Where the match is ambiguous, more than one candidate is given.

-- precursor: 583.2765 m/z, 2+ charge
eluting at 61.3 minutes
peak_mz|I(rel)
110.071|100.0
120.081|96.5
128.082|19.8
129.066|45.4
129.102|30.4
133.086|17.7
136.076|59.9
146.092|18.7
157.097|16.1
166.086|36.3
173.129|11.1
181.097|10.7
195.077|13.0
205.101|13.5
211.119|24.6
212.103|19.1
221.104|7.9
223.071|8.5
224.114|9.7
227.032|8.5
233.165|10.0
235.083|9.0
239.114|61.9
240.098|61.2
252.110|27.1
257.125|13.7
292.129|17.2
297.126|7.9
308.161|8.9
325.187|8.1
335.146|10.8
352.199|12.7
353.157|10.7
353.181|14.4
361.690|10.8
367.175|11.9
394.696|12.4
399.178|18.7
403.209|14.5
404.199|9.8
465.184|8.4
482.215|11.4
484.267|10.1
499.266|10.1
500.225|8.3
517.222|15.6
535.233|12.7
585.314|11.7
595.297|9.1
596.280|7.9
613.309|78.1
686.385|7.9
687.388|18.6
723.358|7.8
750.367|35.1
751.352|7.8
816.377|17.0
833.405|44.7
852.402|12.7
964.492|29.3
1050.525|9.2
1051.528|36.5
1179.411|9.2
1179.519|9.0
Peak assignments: [(110.071, "imm H"), (120.081, "imm F"), (613.309, "b5-H2O"), (239.114, "b2-H2O"), (240.098, "b2-NH3"), (166.086, "y1"), (750.367, "b6-H2O"), (252.110, "internal-NH"), (399.178, "internal-FNH"), (517.222, "y4-H2O"), (353.181, "b3-NH3"), (257.125, "b2"), (852.402, "b7-NH3"), (352.199, "b3-H2O"), (535.233, "y4"), (335.146, "internal-NHT-H2O"), (353.157, "internal-NHT"), (499.266, "b4-H2O"), (224.114, "internal-NH-CO"), (500.225, "internal-FNHT"), (297.126, "y2"), (751.352, "b6-NH3")]
Assignment: QQLFNHTMF (very high, 99%)
PTMs: none | Molecular formula: C53H76N14O14S | Calculated mass: 1164.5386 Da | Bonds covered: 4 of 8 | Neutral mass: 1164.538 Da | Order not shown by the fragments: L3-N5, H6-T7

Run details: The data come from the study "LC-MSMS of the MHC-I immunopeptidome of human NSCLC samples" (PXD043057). This one is from Homo sapiens. Sample conditions: material: lung tumor tissue; clinical group: non-small cell lung carcinoma; extract: MHC class I immunoprecipitation (W6/32), eluted peptides. The peptides went into the measurement without being digested by a protease. The data come from orbitrap.